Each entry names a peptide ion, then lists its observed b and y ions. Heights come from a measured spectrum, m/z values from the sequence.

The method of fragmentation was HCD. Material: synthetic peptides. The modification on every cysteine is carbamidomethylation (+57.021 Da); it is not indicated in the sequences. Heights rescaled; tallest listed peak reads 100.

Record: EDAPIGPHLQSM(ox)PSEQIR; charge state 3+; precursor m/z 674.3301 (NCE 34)
1) 175.119/92% "y1"
2) 245.077/35% "b2"
3) 365.198/13% "y6²⁺"
4) 671.333/25% "y11²⁺"
5) 729.389/100% "y6"
6) 748.370/19% "y13²⁺"
7) 853.438/23% "y15²⁺"
8) 963.456/16% "y8"
9) 1091.515/14% "y9"

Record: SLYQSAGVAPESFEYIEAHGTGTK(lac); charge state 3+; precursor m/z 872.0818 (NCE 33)
1) 110.071/9% "y1²⁺"
2) 201.123/58% "b2"
3) 364.187/21% "b3"
4) 756.354/15% "y13²⁺"
5) 869.402/93% "y15²⁺"
6) 872.411/100% "y8"
7) 904.921/31% "y16²⁺"
8) 985.495/37% "y9"
9) 1018.484/8% "y19²⁺"
10) 1148.558/52% "y10"
11) 1277.601/35% "y11"
12) 1424.669/31% "y12"
13) 1511.701/28% "y13"
14) 1640.744/12% "y14"
15) 1737.797/58% "y15"
16) 1808.834/17% "y16"

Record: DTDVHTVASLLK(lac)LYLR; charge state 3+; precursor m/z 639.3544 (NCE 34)
1) 175.119/41% "y1"
2) 217.082/5% "b2"
3) 288.203/18% "y2"
4) 332.109/8% "b3"
5) 382.737/7% "y5²⁺"
6) 451.266/58% "y3"
7) 564.350/87% "y4"
8) 568.236/9% "b5"
9) 669.284/21% "b6"
10) 764.466/100% "y5"
11) 768.352/15% "b7"
12) 839.389/25% "b8"
13) 877.551/55% "y6"
14) 926.421/23% "b9"
15) 1039.505/8% "b10"
16) 1077.667/5% "y8"
17) 1152.589/18% "b11"

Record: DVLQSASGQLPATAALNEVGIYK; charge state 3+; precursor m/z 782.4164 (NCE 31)
1) 147.113/84% "y1"
2) 215.103/100% "b2"
3) 310.176/31% "y2"
4) 328.187/35% "b3"
5) 423.260/17% "y3"
6) 456.245/30% "b4"
7) 480.282/63% "y4"
8) 579.350/18% "y5"
9) 614.314/6% "b6"
10) 625.343/2% "y12²⁺"
11) 673.869/32% "y13²⁺"
12) 701.346/12% "b7"
13) 708.393/19% "y6"
14) 730.411/3% "y14²⁺"
15) 758.368/7% "b8"
16) 822.436/38% "y7"
17) 886.427/7% "b9"
18) 935.520/52% "y8"
19) 945.502/4% "y19²⁺"
20) 999.511/14% "b10"
21) 1006.557/37% "y9"
22) 1077.594/17% "y10"
23) 1167.600/2% "b12"
24) 1178.642/29% "y11"
25) 1249.679/3% "y12"
26) 1346.731/46% "y13"
27) 1644.896/2% "y16"